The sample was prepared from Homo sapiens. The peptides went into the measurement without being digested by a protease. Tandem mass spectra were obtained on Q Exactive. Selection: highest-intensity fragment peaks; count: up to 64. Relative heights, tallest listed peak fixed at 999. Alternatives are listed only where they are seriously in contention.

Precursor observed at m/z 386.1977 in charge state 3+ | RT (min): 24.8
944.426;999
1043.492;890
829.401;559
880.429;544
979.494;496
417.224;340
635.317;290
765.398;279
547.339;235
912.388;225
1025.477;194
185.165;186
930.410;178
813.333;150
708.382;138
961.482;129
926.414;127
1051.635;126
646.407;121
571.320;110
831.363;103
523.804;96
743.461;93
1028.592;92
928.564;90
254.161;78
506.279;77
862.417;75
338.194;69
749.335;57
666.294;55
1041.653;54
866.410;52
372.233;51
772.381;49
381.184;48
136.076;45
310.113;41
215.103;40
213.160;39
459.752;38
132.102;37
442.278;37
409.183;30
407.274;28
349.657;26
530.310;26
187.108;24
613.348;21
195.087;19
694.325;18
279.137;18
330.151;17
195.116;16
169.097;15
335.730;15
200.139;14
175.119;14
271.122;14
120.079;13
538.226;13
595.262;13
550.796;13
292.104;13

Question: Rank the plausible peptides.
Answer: IVDGHERAM[Oxidation]L
Confidence: confident

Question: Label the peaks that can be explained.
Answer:
mz,ion
132.102,y(1)
279.137,y(2)
506.279,y(4)
635.317,y(5)
772.381,y(6)
829.401,y(7)
944.426,y(8)
1043.492,y(9)
213.160,b(2)
1025.477,b(9)
442.278,y(4)-CH4SO
571.320,y(5)-CH4SO
708.382,y(6)-CH4SO
765.398,y(7)-CH4SO
880.429,y(8)-CH4SO
926.414,y(8)-H2O
979.494,y(9)-CH4SO
961.482,b(9)-CH4SO
185.165,a(2)
187.108,int. VD-CO
195.087,int. GH
215.103,int. VD
310.113,int. DGH
409.183,int. VDGH